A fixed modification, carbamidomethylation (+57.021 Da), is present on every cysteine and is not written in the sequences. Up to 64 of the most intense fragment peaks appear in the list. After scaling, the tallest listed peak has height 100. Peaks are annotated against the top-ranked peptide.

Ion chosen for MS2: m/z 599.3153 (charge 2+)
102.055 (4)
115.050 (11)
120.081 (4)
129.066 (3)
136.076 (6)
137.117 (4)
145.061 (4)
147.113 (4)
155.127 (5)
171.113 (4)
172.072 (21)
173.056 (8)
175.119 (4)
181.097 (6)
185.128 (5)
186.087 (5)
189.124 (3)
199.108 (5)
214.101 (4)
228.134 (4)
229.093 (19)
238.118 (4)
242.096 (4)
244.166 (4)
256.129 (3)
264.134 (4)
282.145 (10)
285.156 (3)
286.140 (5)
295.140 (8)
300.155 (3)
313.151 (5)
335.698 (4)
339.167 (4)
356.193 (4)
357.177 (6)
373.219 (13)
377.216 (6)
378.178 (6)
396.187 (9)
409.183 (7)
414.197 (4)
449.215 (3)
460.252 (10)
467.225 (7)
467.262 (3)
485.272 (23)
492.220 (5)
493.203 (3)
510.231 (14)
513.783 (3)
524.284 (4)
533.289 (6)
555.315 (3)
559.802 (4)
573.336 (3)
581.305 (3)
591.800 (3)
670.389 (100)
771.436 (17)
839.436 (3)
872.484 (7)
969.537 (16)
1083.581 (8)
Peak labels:
670.389	y6
485.272	y9++
172.072	b2
229.093	b3
771.436	y7
969.537	y9
510.231	b6-H2O
373.219	y3
115.050	b1
282.145	int PTT-H2O
460.252	y4
1083.581	y11
409.183	b5-H2O
872.484	y8
357.177	int GPTT
377.216	y7-H2O++
181.097	int PT-H2O
533.289	y11-H2O++
286.140	int SPT
199.108	int PT
313.151	int GGPT
175.119	y1
171.113	int PT-CO
335.698	y6++
238.118	int GPT-H2O
356.193	y3-NH3
256.129	int GPT
300.155	int PTT
573.336	y5
513.783	y10++
Suggested sequence: (+43.01)-AGGPTTPLSPTR
Probability correct: 99%
Not ruled out: none found
Modifications: carbamylation on the N-terminus
Molecular formula: C50H84N16O18
Monoisotopic mass: 1196.6150 Da
Bonds covered: 10 of 11
Protein: Lamin-B1 (LMNB1, P20700)
Neutral mass: 1196.616 Da
Order taken from the database: P10-T11

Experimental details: The sample material stems from Homo sapiens. Conditions of this sample: material: cells; strain: 143B.TK- and its rho0 derivative (mixed); method: SILAC labelling, Q Exactive; silac mix: rho0 cells versus parental 143B.TK- cells. Enzyme used for proteolysis: trypsin. These are HCD spectra.